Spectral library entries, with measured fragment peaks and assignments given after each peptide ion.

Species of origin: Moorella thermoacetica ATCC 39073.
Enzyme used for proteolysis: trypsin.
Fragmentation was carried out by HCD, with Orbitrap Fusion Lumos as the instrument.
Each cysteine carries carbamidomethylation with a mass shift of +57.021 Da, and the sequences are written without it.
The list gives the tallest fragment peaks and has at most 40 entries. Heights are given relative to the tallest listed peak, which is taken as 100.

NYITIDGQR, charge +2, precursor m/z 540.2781
110.0714	33	?
120.0811	28	?
129.1025	53	?
130.0867	24	?
136.0760	77	imm(Y)
143.1185	27	?
147.1131	35	?
156.0770	25	?
157.1338	35	?
171.1127	38	?
175.1188	68	y1
178.2556	19	?
183.1497	28	?
185.1651	25	?
210.0256	28	?
215.1391	52	internal IT
233.0925	19	?
239.1025	20	?
247.1113	67	?
250.1187	100	a2
278.1129	35	b2
338.1412	22	?
356.1722	28	?
360.1998	46	y3
370.1421	30	?
391.2040	23	?
409.1859	22	?
427.2085	37	?
475.2260	43	y4
510.2355	21	?
522.2729	30	?
523.2610	20	?
531.2859	21	?
588.3112	27	y5
661.3622	26	?
689.3594	89	y6
752.3747	21	?
762.4077	21	?
802.4409	86	y7
890.4600	27	?
Est. probability: 99%

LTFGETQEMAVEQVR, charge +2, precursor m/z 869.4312
120.0810	65	imm(F)
129.1024	26	?
147.1129	21	?
175.1190	48	y1
178.2383	29	?
178.2578	18	?
183.1494	15	?
187.0711	18	internal GE
187.1444	26	a2
197.1290	25	b2-H2O
205.0976	21	internal FG
215.1385	32	b2
221.1286	23	?
226.1197	24	?
230.1507	16	?
288.1190	16	internal GET
325.1880	21	?
334.1406	23	internal FGE
344.1968	15	b3-H2O
357.2531	18	?
402.2491	32	y3
435.1900	15	internal TFGE
454.2292	23	?
531.2892	52	y4
630.3583	38	y5
701.3947	80	y6
832.4363	100	y7
961.4806	88	y8
1072.5109	20	y9-NH3
1074.5803	26	?
1089.5403	70	y9
1173.6332	24	?
1184.7372	33	?
1190.5864	81	y10
1241.5520	15	?
1302.6766	24	?
1319.6351	21	y11
1376.6442	74	y12
1377.6310	43	?
1523.7201	23	y13
Est. probability: 99%